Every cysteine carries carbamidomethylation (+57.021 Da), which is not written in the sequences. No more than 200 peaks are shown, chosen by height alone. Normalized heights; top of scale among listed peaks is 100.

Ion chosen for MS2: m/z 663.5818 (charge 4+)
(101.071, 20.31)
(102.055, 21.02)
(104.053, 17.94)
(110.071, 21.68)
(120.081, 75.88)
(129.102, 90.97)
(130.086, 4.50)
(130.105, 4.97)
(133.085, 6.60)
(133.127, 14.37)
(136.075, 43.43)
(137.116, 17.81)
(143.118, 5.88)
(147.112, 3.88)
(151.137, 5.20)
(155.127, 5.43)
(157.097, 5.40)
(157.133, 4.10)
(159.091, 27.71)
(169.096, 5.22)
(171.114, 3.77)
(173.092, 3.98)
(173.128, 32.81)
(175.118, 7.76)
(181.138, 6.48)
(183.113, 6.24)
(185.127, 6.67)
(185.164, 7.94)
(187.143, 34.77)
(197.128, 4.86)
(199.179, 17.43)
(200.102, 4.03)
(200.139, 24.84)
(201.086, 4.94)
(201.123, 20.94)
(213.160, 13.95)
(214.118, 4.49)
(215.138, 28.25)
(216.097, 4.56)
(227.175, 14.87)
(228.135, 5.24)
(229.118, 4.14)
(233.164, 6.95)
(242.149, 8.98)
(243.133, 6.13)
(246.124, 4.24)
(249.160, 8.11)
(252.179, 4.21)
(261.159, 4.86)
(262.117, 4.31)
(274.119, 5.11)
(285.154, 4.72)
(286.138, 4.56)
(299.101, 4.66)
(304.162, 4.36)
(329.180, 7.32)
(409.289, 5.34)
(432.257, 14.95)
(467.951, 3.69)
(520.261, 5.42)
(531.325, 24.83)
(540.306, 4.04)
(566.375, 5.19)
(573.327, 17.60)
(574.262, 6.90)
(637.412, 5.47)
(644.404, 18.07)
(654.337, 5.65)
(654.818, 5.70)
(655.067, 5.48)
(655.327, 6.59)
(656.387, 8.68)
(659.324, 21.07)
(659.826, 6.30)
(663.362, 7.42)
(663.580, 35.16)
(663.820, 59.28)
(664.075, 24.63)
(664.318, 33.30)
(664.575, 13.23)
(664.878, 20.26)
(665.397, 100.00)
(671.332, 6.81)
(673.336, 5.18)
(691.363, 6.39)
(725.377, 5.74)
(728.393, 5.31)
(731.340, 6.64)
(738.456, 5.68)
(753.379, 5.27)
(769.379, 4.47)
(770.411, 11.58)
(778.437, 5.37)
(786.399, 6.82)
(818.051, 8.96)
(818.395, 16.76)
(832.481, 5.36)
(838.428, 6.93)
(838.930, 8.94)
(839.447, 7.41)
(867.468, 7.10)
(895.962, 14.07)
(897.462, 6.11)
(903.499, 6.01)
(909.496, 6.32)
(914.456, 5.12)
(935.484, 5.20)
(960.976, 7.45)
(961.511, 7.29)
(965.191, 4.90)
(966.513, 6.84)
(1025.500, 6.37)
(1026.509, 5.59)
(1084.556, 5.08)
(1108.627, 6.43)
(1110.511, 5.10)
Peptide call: AKESWEMNSEEKLEQSTIVKER
Estimated confidence: high
Mods: none
Molecular formula: C112H183N31O41S
Calculated mass: 2650.2908 Da
Explained intensity: 22%
Bond coverage: 12 of 21
Organism: Homo sapiens
Measured neutral mass: 2650.298 Da
Ion assignments: y1 175.118, y2 304.162, y3 432.257, y4 531.325, y5 644.404, y6+++ 249.160, y7 832.481, y14++ 838.428, y16++ 960.976, y17++ 1025.500, y20+++ 818.051, b2 200.139, b3 329.180, b6 731.340, b19++ 1110.511, y13-NH3++ 786.399, b2-NH3 183.113, parent-NH3++++ 659.324, parent++++ 663.580, Imm-Q 101.071, Imm-E 102.055, Imm-M 104.053, Imm-W 159.091, y14++ M+1 838.930

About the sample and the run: Taxon: Homo sapiens. The sample: extract: whole proteome; method: triplex SILAC (light/medium/heavy), basic reversed-phase fractionation, Q Exactive; silac mix: light lenalidomide 1 uM, medium lenalidomide 10 uM, heavy DMSO; fraction: 16. The digesting enzyme was trypsin. Fragmentation was done with HCD.